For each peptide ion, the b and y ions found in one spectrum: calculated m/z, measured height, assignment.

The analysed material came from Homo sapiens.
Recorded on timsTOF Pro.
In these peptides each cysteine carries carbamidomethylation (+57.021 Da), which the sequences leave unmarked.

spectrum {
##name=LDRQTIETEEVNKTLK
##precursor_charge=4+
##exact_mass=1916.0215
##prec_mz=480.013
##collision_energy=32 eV
       m/z       相対強度         帰属
--------------------------------
   229.118         69         b2
   385.219        100         b3
   480.772         23       y8++
   489.340         82         y4
   603.382         42         y5
   614.326         42         b5
   702.451         68         y6
   727.410         91         b6
   831.493         33         y7
   960.536         18         y8
}

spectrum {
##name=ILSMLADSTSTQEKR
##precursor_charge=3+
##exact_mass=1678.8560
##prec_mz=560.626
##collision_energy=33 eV
       m/z       相対強度         帰属
--------------------------------
   303.214         62         y2
   314.207         66         b3
   561.773         66      y10++
   661.363         44         y5
   727.351         39      y13++
   748.395         40         y6
   783.893         64      y14++
   849.442        100         y7
   936.474         45         y8
  1051.501         48         y9
  1122.539         32        y10
  1235.623         36        y11
}

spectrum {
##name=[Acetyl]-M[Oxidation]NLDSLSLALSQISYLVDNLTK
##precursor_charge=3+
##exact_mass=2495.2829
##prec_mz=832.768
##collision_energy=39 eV
       m/z       相対強度         帰属
--------------------------------
   304.096         68         b2
   401.737         93       y7++
   417.180         81         b3
   475.287         29         y4
   532.207         27         b4
   590.314         91         y5
   619.239         19         b5
   689.383         91         y6
   732.323         40         b6
   802.467         47         y7
   819.355         21         b7
   932.439         21         b8
   965.530         30         y8
  1052.562        100         y9
  1165.646         17        y10
  1380.737         33        y12
}

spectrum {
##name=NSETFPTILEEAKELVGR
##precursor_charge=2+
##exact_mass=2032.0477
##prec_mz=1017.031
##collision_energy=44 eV
       m/z       相対強度         帰属
--------------------------------
   432.173         69         b4
   573.336         94         y5
   579.241         58         b5
   676.294        100         b6
   890.425         72         b8
   901.510         10         y8
  1030.553         52         y9
  1256.721         52        y11
  1454.821         39        y13
}

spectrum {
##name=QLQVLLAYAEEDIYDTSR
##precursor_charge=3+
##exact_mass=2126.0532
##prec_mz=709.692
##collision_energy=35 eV
       m/z       相対強度         帰属
--------------------------------
   582.361         72         b5
   695.445         40         b6
   773.357         70      y13++
   829.899         75      y14++
   879.433         89      y15++
   943.463         10      y16++
  1000.005         72      y17++
  1000.583        100         b9
}

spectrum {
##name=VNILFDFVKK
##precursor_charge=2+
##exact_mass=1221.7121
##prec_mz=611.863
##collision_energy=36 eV
       m/z       相対強度         帰属
--------------------------------
   327.203         81         b3
   374.276        100         y3
   636.372         63         y5
   783.440         53         y6
   896.524         86         y7
  1009.608         81         y8
  1123.651         26         y9
}

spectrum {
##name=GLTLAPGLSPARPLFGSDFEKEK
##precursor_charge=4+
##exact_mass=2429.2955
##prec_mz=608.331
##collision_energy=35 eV
       m/z       相対強度         帰属
--------------------------------
   272.160         65         b3
   404.250         97         y3
   533.293         53         y4
   553.334         34         b6
   680.361         40         y5
   795.388         22         y6
   810.923         42      y14++
   854.439         58      y15++
   910.981        100      y16++
   939.442         53         y8
   939.491         75      y17++
  1014.033          8      b20++
  1199.594         82        y10
}

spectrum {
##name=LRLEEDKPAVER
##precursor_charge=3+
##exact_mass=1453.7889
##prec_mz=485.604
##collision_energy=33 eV
       m/z       相対強度         帰属
--------------------------------
   270.192         76         b2
   403.230         40         y3
   472.246         18       y8++
   474.267         58         y4
   512.319         48         b4
   571.320         36         y5
   641.362         15         b5
   756.389        100         b6
   884.484         11         b7
   981.536         13         b8
}

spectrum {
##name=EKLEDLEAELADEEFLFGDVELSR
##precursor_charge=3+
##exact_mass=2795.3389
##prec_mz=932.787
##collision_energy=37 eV
       m/z       相対強度         帰属
--------------------------------
   262.151         62         y2
   302.177         35       y5++
   375.235         55         y3
   429.216         36       b7++
   500.271         26         b4
   504.278         36         y4
   518.277         23       y9++
   591.811         82      y10++
   603.346         27         y5
   621.317         62      b11++
   678.830         79      b12++
   718.373         46         y6
   720.854         45      y12++
   728.383         24         b6
   743.351         52      b13++
   775.394        100         y7
   807.873         33      b14++
   857.425         33         b7
   881.407         53      b15++
   922.463         82         y8
   928.462         31         b8
   937.949         58      b16++
  1011.483         52      b17++
  1035.547         38         y9
  1057.505         33         b9
  1147.042         33      b20++
  1170.589         27        b10
  1182.615         33        y10
  1241.626         48        b11
  1311.658         45        y11
  1334.155         24      y23++
  1356.653         26        b12
}

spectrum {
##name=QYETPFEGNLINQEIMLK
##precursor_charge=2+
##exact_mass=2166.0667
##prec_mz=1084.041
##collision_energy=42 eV
       m/z       相対強度         帰属
--------------------------------
   391.237         85         y3
   421.172         65         b3
   504.321         64         y4
   522.219        100         b4
   761.423         55         y6
   875.466         70         y7
   988.550         27         y8
  1179.532         67        b10
  1272.698         38        y11
  1645.862         23        y14
}

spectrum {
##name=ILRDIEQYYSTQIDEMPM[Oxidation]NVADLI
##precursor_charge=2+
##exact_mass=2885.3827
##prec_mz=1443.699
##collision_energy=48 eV
       m/z       相対強度         帰属
--------------------------------
   611.388         92         b5
   644.361         59         y6
   740.430         66         b6
   868.489         51         b7
   888.450         90         y8
  1019.490        100         y9
  1031.552         31         b8
  1194.615         70         b9
  1263.560         53        y11
  1376.644         23        y12
  1504.702         12        y13
  1623.838         20        b13
}